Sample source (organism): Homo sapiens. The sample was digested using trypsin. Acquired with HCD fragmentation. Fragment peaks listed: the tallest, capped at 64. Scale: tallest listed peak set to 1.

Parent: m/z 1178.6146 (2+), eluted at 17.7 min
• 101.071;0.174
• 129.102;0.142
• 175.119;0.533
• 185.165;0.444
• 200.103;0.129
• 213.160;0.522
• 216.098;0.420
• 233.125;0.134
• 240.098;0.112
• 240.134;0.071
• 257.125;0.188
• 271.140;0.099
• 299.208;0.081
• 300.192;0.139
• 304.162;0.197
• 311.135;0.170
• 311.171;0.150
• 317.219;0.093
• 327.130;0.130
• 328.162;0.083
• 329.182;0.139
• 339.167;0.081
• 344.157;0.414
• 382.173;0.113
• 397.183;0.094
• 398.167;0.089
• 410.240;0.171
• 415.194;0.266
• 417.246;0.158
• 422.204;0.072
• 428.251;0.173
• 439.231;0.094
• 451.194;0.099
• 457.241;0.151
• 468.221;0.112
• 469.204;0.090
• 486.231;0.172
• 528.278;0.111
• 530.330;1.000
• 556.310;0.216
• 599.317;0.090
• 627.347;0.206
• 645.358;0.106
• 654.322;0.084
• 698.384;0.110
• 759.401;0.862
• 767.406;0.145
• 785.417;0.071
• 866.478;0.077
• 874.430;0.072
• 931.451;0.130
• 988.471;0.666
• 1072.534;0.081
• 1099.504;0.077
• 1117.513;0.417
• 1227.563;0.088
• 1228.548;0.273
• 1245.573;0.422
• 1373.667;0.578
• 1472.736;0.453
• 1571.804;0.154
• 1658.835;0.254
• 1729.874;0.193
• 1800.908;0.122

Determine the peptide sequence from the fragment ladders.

At charge 2+, a precursor m/z of 1178.6146 gives a neutral mass of 2355.215 Da.

With water plus a proton (19.018) as the starting point, the y ladder from the C-terminus reads:
y1 175.119: +156.101 = R
y2 304.162: +129.043 = E
y3 417.246: +113.084 = L/I
y4 530.330: +113.084 = L/I
y5 645.358: +115.028 = D
y6 759.401: +114.043 = N
y7 874.430: +115.029 = D
y8 931.451: +57.021 = G
y9 988.471: +57.020 = G
y10 1117.513: +129.042 = E
y11 1245.573: +128.060 = Q
y12 1373.667: +128.094 = K
y13 1472.736: +99.069 = V
y14 1571.804: +99.068 = V
y15 1658.835: +87.031 = S
y16 1729.874: +71.039 = A
y17 1800.908: +71.034 = A
Spacing between the final y ion and MH+: 555.31 = a stretch that the mass alone does not identify

b ladder as read from the N-terminus, with a proton (1.007) as the base:
b2 213.160: +212.153 = possibly L/I + V
b3 300.192: +87.032 = S
b4 428.251: +128.059 = Q
b5 556.310: +128.059 = Q
b6 627.347: +71.037 = A
b7 698.384: +71.037 = A
b8 785.417: +87.033 = S

What the steps support is <212.153>SQQAASVVKQEGGDNDLLER; they leave the rest open. Each L may be isoleucine.

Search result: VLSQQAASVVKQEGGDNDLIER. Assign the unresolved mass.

Gap 212.153 -> VL (212.152)
Total: 2355.203 Da calculated, 2355.215 Da from the precursor.

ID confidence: confident
Labelled peaks:
101.071 immonium Q
175.119 y1
185.165 a2
200.103 internal QA
213.160 b2
216.098 internal SQ
257.125 internal QQ
271.140 internal QAA
300.192 b3
304.162 y2
311.171 internal LSQ-H2O
328.162 internal QQA
329.182 internal LSQ
344.157 internal SQQ
410.240 b4-H2O
415.194 internal SQQA
417.246 y3
428.251 b4
457.241 internal LSQQ
530.330 y4
556.310 b5
627.347 b6
645.358 y5
698.384 b7
759.401 y6
767.406 b8-H2O
785.417 b8
866.478 b9-H2O
874.430 y7
931.451 y8
988.471 y9
1072.534 y20^2
1099.504 y10-H2O
1117.513 y10
1227.563 y11-H2O
1228.548 y11-NH3
1245.573 y11
1373.667 y12
1472.736 y13
1571.804 y14
1658.835 y15
1729.874 y16
1800.908 y17